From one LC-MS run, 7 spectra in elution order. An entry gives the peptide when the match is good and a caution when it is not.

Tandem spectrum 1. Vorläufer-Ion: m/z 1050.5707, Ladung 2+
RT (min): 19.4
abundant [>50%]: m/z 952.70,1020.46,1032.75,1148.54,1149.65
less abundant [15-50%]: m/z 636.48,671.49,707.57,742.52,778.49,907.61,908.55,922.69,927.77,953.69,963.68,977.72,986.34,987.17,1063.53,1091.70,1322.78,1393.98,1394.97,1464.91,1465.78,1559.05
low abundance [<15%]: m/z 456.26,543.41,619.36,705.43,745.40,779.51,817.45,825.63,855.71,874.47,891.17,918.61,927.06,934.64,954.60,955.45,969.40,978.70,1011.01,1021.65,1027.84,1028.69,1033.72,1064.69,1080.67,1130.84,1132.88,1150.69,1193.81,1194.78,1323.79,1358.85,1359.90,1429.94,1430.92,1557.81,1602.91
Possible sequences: no confident match

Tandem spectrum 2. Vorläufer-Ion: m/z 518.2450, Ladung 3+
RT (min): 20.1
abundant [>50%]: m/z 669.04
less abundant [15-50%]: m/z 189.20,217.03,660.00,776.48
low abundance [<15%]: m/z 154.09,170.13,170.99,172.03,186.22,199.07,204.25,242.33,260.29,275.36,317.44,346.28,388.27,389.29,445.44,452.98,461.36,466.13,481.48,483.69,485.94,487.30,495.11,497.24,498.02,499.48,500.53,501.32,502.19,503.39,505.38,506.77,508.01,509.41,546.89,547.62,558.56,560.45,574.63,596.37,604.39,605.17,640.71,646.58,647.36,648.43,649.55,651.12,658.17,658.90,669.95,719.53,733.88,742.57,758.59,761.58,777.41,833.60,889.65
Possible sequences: no confident match

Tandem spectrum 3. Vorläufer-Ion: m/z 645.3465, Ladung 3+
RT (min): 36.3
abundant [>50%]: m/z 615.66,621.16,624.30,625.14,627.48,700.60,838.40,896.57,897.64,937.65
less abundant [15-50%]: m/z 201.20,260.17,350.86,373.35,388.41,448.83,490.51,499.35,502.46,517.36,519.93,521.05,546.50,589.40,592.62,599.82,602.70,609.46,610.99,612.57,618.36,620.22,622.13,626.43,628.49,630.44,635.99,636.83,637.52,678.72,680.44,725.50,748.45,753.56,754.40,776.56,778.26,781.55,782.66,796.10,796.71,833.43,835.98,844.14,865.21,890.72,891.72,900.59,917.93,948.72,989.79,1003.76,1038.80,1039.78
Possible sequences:
1) VC(cam)LLH(cam)EKTPVSEHVTK | weak, 60%
2) VC(cam)LLHEK(cam)TPVSEHVTK | very weak, 5%
3) VC(cam)LLHE(cam)KTPVSEHVTK | very weak, 5%
Annotation (top candidate): 937.65 (b7), 838.40 (y14(2+)), 896.57 (y8), 700.60 (y6), 897.64 (y8 isotope), 448.83 (y8(2+)), 260.17 (b2), 612.57 (y15(3+)), 1038.80 (b8), 373.35 (b3), 499.35 (y9(2+)), 1039.78 (b8 isotope), 350.86 (y6(2+)), 680.44 (b5), 519.93 (b8(2+)), 844.14 (b14(2+))

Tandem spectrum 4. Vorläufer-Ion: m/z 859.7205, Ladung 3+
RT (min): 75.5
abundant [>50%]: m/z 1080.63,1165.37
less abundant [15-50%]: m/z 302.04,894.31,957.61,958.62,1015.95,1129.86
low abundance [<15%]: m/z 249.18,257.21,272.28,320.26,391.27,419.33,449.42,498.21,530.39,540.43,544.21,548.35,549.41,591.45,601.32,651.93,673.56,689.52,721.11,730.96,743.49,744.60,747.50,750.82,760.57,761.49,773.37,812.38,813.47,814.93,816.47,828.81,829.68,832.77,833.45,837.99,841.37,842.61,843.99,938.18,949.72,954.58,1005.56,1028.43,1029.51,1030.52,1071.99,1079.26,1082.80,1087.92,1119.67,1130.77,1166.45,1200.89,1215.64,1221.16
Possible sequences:
1) FTAVEDQYYC(cam)VD(cam)C(cam)YKNFVAK | moderate, 65%
2) FTAVEDQYYC(cam)VDC(cam)YK(cam)NFVAK | very weak, 10%
Annotation (top candidate): 1165.37 (y18(2+)), 1129.86 (y17(2+)), 302.04 (b3-18), 894.31 (y13(2+)), 1029.51 (y8), 812.38 (y12(2+)), 419.33 (b4), 730.96 (y11(2+)), 1215.64 (y19(2+)), 249.18 (b2), 530.39 (b5-18), 1030.52 (y8 isotope), 320.26 (b3), 548.35 (b5), 954.58 (b8), 773.37 (b7-18)

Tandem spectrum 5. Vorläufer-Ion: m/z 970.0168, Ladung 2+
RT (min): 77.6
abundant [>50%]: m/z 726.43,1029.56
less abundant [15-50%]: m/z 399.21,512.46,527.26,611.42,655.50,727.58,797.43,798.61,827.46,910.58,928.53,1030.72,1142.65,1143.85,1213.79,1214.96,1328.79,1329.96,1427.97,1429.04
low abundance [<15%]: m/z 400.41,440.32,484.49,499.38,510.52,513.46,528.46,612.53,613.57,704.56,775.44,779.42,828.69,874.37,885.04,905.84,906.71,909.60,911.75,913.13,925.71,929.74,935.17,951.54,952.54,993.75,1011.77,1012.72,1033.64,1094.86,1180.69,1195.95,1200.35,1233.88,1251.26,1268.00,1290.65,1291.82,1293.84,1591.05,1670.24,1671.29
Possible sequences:
1) (cam)-IVEIVDAITTTAQSHQR | moderate, 70%
Annotation: 1029.56 (y9), 726.43 (y6 or b6), 797.43 (b7), 399.21 (b3), 1328.79 (y12), 512.46 (b4), 928.53 (y8), 1142.65 (y10), 827.46 (y7), 1030.72 (y9 isotope), 1213.79 (y11 or b11), 611.42 (b5), 1329.96 (y12 isotope), 1427.97 (y13), 1429.04 (y13 isotope), 655.50 (y5), 527.26 (y4), 910.58 (b8), 798.61 (b7 isotope), 993.75 (b9-18), 1011.77 (b9), 440.32 (y3), 911.75 (b8 isotope), 612.53 (b5 isotope), 1094.86 (b10-18), 1012.72 (b9 isotope), 513.46 (b4 isotope), 484.49 (a4), 779.42 (b7-18), 885.04 (y16(2+))

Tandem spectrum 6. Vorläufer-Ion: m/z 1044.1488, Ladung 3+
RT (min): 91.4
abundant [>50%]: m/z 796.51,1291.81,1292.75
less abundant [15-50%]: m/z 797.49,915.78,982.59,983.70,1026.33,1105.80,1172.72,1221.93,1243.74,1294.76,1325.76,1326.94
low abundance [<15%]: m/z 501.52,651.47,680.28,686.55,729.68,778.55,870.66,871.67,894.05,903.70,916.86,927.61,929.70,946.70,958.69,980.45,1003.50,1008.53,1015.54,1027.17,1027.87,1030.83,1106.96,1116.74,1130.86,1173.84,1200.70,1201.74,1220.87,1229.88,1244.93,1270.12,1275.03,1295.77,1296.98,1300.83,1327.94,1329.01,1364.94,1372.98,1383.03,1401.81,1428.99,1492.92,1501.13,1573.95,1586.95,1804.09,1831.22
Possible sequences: none found

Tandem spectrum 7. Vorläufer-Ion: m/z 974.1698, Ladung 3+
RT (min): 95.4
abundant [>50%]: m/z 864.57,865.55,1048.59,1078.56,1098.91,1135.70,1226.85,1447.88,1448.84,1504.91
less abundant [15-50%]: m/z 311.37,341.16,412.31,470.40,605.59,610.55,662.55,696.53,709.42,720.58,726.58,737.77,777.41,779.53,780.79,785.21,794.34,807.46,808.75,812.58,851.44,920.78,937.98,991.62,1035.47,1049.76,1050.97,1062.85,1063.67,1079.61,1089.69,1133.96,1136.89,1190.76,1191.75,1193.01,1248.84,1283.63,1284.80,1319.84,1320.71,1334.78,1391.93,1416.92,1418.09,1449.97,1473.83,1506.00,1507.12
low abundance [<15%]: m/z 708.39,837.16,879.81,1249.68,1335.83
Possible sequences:
1) VADALANAAGHLDDLPGALSALSDLHAH(cam)K | very weak, 30%
2) VADALANAAGHLDDLPGALSALSDLH(cam)AHK | very weak, 25%
3) VADALANAAGHLDDLPGALSALSD(cam)LHAHK | very weak, 10%
Annotation (top candidate): 1447.88 (b15), 1448.84 (b15 isotope), 1135.70 (y10), 864.57 (y7), 1048.59 (y9), 737.77 (y14(2+)), 1473.83 (y14), 794.34 (y15(2+) or y23(3+)), 1190.76 (y23(2+)), 1334.78 (b14), 1136.89 (y10 isotope), 991.62 (b11), 1133.96 (y22(2+)), 709.42 (b8-17), 662.55 (y5), 777.41 (y6), 1049.76 (y9 isotope), 610.55 (b13(2+)), 412.31 (y3), 1062.85 (y20(2+)), 470.40 (b5), 1319.84 (y12), 1248.84 (y11), 851.44 (y16(2+)), 779.53 (b9-18), 785.21 (y15-18(2+)), 1320.71 (y12 isotope), 341.16 (y2), 726.58 (b8), 1335.83 (b14 isotope), 708.39 (b8-18), 1249.68 (y11 isotope), 837.16 (b18(2+))

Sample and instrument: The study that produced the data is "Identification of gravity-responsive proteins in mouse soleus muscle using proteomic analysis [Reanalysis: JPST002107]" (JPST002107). Sampled organism(s): Mus musculus. Recorded for this sample: strain: C57BL/6J; material: soleus muscle; treatment: spaceflight. The protease used was trypsin. Recorded on LTQ Orbitrap Elite. MS2 resolution: low (0.5 m/z tolerance).